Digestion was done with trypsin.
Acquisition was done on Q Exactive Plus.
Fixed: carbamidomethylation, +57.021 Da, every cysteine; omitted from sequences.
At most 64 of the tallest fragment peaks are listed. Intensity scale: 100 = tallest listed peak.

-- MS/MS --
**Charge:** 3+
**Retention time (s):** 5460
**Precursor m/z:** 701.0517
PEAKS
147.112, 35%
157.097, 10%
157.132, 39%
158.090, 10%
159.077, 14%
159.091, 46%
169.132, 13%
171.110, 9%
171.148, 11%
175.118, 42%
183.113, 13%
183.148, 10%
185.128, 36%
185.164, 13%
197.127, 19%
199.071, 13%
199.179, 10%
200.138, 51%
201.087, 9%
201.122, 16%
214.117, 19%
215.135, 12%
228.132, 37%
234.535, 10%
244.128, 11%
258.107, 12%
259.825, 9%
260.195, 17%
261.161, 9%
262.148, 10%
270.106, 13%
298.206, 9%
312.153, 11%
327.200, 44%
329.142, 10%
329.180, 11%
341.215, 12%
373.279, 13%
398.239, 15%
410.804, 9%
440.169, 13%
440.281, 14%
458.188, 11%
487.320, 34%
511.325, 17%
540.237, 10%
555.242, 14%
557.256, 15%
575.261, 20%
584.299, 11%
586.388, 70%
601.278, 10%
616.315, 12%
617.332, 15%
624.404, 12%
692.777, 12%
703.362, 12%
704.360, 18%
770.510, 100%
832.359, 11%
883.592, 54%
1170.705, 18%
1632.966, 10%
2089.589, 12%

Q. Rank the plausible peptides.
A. ASSTEVAEGVDTAIALVNLIK
Confidence in the match: 99%
Runners-up: nothing close

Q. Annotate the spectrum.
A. y1 = 147.112; b2 = 159.077; AEG internal = 258.107; y2 = 260.195; LVN internal = 327.200; b4-H2O = 329.142; NLI internal = 341.215; y3 = 373.279; ALVN internal = 398.239; LVNL internal = 440.281; b5-H2O = 458.188; y4 = 487.320; b6-H2O = 557.256; b6 = 575.261; y5 = 586.388; y7 = 770.510; b9 = 832.359; y8 = 883.592; y11 = 1170.705